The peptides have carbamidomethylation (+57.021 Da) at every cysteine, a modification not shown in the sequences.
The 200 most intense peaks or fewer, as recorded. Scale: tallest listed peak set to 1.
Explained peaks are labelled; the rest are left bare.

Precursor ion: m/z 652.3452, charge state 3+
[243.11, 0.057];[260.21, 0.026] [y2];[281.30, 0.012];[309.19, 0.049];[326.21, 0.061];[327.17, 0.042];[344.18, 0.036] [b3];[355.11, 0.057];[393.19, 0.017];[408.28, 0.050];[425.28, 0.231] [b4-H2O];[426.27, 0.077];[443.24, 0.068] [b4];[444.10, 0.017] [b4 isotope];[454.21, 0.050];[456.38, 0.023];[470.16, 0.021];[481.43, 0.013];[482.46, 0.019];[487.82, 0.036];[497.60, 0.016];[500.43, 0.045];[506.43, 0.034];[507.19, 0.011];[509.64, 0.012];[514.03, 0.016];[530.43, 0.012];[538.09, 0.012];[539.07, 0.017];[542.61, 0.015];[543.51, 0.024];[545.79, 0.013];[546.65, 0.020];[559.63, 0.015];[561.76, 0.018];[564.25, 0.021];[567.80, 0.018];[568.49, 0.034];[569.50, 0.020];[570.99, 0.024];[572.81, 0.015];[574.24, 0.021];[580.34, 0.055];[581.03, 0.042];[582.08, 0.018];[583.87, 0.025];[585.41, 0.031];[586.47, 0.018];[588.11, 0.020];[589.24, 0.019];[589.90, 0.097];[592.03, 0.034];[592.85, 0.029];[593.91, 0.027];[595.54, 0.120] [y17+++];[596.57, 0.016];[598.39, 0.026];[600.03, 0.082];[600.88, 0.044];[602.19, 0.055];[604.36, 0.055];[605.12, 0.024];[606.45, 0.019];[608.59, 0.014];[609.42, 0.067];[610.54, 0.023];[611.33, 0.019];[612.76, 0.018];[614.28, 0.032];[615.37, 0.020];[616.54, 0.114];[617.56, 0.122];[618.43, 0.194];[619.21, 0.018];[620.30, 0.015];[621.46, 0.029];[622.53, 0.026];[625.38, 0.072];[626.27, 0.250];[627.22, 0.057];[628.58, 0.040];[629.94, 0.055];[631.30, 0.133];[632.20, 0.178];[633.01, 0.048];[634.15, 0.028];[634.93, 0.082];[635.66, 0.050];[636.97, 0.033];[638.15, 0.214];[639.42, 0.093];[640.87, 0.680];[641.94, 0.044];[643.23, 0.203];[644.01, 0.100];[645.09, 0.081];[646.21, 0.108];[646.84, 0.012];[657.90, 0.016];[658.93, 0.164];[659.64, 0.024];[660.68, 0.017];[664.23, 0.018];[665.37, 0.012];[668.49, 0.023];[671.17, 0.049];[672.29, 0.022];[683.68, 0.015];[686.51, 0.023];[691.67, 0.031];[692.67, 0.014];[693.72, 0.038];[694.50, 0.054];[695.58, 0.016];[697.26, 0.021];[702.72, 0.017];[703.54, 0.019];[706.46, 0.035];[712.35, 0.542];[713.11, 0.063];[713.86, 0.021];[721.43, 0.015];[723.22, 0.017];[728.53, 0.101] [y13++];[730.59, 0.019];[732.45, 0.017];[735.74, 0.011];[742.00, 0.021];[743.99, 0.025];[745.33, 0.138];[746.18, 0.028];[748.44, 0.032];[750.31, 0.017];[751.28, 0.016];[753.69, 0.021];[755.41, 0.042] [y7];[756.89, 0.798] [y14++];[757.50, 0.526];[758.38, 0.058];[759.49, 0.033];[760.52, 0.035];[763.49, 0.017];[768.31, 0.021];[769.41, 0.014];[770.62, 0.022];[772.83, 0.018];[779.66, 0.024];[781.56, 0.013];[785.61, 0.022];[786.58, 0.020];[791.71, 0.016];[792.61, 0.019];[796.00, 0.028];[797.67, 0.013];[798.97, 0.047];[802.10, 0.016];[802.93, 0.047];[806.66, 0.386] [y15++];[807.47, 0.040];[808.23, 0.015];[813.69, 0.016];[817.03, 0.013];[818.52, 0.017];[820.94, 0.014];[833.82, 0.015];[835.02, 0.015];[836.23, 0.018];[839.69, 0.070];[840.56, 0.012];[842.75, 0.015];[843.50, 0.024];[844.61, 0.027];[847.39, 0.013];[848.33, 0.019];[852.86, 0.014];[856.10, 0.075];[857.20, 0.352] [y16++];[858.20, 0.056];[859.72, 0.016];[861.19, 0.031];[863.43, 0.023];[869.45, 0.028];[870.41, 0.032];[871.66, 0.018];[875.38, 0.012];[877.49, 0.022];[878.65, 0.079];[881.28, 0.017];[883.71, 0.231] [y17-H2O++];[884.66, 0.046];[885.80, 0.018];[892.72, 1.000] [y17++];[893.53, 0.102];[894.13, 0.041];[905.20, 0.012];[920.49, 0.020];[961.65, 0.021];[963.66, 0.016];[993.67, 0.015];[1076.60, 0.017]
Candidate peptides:
- (+43.01)-QATVGDVNTDRPGLLDLK - 85%
Modifications: carbamylation on the N-terminus | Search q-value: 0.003 | Protein's organism: Mus musculus

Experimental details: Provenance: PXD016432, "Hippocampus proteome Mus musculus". The sample material stems from Mus musculus. The sample was digested using trypsin. The instrument in this experiment was Orbitrap Fusion ETD; ions were fragmented by CID. MS2 resolution: low (0.5 m/z tolerance).